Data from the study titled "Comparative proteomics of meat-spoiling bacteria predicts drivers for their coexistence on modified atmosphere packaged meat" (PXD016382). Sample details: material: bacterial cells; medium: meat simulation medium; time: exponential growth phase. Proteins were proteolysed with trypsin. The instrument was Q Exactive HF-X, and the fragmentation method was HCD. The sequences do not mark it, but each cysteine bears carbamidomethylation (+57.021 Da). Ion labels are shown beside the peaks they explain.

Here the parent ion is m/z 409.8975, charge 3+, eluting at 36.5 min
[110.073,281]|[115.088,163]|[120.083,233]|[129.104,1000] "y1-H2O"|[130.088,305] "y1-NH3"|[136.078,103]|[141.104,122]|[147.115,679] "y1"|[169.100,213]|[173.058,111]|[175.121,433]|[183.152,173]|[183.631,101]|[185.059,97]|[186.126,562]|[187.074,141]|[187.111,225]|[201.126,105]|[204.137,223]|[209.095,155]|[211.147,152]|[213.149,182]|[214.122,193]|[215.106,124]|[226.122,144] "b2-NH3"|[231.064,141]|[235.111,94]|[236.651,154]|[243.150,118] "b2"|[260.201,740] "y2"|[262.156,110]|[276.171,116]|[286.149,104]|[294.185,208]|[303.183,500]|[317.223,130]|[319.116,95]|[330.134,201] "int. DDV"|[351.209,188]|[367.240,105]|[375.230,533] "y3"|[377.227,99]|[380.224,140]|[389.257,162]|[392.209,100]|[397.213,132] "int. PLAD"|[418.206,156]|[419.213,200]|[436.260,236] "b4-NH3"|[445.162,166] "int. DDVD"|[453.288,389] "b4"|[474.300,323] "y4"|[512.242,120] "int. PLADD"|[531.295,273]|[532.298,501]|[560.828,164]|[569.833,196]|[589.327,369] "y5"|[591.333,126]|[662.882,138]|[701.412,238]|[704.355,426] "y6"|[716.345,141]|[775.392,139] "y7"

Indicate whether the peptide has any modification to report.
No, none to report.

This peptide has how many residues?
Length: 11 residues.

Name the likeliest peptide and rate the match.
{"NKPLADDVDLK": "99%"}

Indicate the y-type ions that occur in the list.
y1, y2, y3, y4, y5, y6 and y7.

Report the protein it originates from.
ATP-dependent zinc metalloprotease FtsH (ftsH, A0A4R9CGJ7, Carnobacterium divergens), residues 374 to 384 (not unique: other genes encoding it, 1).